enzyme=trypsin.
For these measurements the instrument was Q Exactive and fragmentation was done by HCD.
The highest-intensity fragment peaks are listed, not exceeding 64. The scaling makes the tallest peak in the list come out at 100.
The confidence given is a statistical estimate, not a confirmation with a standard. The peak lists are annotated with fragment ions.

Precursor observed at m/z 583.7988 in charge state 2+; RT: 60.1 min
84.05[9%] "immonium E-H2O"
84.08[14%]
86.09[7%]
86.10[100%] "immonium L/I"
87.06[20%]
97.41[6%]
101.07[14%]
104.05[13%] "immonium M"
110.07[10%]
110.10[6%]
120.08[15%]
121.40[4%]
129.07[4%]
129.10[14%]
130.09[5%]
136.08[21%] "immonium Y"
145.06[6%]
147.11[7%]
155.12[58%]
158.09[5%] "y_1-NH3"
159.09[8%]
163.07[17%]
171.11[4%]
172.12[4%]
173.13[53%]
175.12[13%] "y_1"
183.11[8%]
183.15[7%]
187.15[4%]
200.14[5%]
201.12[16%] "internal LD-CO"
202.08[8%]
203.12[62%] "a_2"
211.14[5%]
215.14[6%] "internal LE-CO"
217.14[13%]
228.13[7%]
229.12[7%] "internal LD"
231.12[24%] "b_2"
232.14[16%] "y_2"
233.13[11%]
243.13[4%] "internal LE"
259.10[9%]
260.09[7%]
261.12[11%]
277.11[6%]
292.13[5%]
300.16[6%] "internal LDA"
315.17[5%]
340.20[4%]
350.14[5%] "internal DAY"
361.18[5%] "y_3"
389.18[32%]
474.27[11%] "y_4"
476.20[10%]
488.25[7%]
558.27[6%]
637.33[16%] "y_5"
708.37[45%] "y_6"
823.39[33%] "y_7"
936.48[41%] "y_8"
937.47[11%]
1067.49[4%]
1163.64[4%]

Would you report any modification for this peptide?
The answer is no.

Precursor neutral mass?
1165.583 Da, obtained as 2 × (m/z − 1.00728).

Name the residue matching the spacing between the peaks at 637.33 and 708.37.
The peaks are 71.04 apart, matching alanine (A) with residue mass 71.04.

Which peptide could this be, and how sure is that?
VMLDAYLEGR (very strong)

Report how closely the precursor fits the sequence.
The theoretical m/z is 583.7973, which gives an error of +2.5 ppm.

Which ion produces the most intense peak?
The peak at m/z 86.10 is immonium L/I: the immonium ion of leucine or isoleucine.

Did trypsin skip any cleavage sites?
No missed cleavages.

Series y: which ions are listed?
y1, y2, y3, y4, y5, y6, y7 and y8.